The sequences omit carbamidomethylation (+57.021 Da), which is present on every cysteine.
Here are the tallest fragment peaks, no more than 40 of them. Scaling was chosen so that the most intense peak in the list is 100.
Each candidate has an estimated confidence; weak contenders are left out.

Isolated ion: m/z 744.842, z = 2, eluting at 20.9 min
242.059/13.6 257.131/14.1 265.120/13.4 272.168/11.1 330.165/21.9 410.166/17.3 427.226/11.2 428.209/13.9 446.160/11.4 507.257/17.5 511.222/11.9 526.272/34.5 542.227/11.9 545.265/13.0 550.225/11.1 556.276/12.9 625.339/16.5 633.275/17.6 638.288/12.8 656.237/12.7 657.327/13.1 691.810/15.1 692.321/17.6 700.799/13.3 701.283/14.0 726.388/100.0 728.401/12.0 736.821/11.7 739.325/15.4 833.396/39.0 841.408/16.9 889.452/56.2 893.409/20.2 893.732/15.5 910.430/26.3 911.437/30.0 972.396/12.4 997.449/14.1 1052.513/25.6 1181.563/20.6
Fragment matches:
- 833.396: y7
- 330.165: b3
- 633.275: y5
- 692.321: y11-H2O++
- 739.325: b6-H2O
- 638.288: b5-H2O
Interpretation: SLEYYTVACNP(ox)R (prob. 0.30)

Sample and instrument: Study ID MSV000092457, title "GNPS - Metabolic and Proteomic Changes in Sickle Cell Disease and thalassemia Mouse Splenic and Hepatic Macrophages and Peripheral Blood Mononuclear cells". The sample under study is from Mus musculus. The study asks how macrophage metabolism and proteome are reprogrammed in two mouse models of beta-globin disorders: Berkeley sickle cell mice (Berk-ss) and beta-thalassemia mice (Hbbth3/+). Both are compared with background C57BL6/J mice. Spleen macrophages, liver macrophages and peripheral blood mononuclear cells were profiled by metabolomics and proteomics. Experimental condition: material: spleen macrophages; health: beta-thalassemia; genotype: Hbbth3/+ (heterozygous beta1/beta2 globin deletion). Protease: trypsin. Data acquired on timsTOF Pro 2.